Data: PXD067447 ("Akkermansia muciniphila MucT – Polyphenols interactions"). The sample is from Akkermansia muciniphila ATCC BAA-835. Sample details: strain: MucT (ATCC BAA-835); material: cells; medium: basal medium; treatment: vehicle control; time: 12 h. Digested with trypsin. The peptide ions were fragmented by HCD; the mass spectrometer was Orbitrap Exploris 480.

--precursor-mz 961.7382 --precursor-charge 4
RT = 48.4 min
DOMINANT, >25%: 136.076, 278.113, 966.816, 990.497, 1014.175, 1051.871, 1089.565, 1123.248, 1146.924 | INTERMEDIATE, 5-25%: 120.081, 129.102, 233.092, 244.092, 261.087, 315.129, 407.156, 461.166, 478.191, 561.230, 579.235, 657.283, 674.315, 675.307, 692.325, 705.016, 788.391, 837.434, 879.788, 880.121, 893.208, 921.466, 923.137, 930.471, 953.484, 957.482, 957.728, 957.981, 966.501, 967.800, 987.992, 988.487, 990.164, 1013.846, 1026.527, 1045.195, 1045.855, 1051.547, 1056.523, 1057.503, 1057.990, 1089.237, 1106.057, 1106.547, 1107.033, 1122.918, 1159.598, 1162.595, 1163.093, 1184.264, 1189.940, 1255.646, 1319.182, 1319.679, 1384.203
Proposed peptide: YNEATLLAAMEGAGKLVHDEELAAAMSERGLGTPATR
Probability: 90%
Close rivals: n/a
Calculated monoisotopic mass: 3842.8931 Da; Error: +7.9 ppm; Share of listed intensity explained: 38%; Backbone bonds with an ion: 15 of 36; Protein match: DNA topoisomerase (Amuc_0898, B2UQJ6); Position in protein: 500-536; Species: Akkermansia muciniphila; Observed mass: 3842.924 Da; Residues whose order the peaks leave open: Y1-N2, M10-E11, G12-K15, E21-R37
Matched peaks:
136.08: imm(Y)
261.09: b2-NH3
278.11: b2
315.13: internal NEA
407.16: b3
461.17: b4-NH3
478.19: b4
561.23: b5-H2O
579.24: b5
674.32: b6-H2O
675.31: b6-NH3
692.33: b6
788.39: b7-NH3
879.79: y26^3+
921.47: y18-H2O^2+
930.47: y18^2+
957.48: precursor-NH3^4+
957.73: precursor-NH3^4+ 13C
957.98: precursor-NH3^4+ 13C2
966.50: y28^3+
987.99: y19^2+
988.49: y19^2+ 13C
990.16: y29^3+
1013.85: y30^3+
1051.55: y31^3+
1056.52: y20^2+
1057.50: b20^2+
1089.24: y32^3+
1106.06: y21^2+
1122.92: y33^3+
1162.60: y22^2+
1163.09: y22^2+ 13C
1319.18: y26^2+
1319.68: y26^2+ 13C